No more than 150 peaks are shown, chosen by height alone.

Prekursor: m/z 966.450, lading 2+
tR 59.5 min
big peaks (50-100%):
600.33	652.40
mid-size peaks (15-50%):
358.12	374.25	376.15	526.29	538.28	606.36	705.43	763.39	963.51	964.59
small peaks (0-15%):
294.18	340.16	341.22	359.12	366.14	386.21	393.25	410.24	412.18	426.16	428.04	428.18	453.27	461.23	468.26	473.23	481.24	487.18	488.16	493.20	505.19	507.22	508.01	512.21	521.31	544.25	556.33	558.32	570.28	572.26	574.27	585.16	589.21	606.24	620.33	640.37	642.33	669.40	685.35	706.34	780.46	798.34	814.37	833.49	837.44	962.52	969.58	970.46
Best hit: LFLPSGTTSTSSFTEQND
Estimated confidence: 0.90
Modifications: none; Chemical formula: C83H126N20O33; Monoisotopic mass: 1930.8796 Da; Share of listed intensity explained: 11%; Cleavages seen: 5 of 17; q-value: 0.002; Protein's organism: Camelus dromedarius; Observed mass: 1930.885 Da; Order taken from the database: L1-L3, P4-S5, G6-F13, Q16-D18
Peak identities: 374.25 -> b3+, 376.15 -> y3+, 487.18 -> y4-H2O+, 488.16 -> y4-NH3+, 505.19 -> y4+, 558.32 -> b5+, 589.21 -> y5-NH3+, 606.24 -> y5+

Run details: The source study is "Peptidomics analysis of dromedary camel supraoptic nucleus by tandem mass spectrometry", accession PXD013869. Sample species: Camelus dromedarius. Sample conditions: run type: fraction series; material: supraoptic nucleus; setting: winter; extract: aqueous 2,5-dihydroxybenzoic acid extract, C18 HPLC fraction. Take into account that no protease digestion was applied to these peptides. Tandem mass spectra were obtained on impact HD.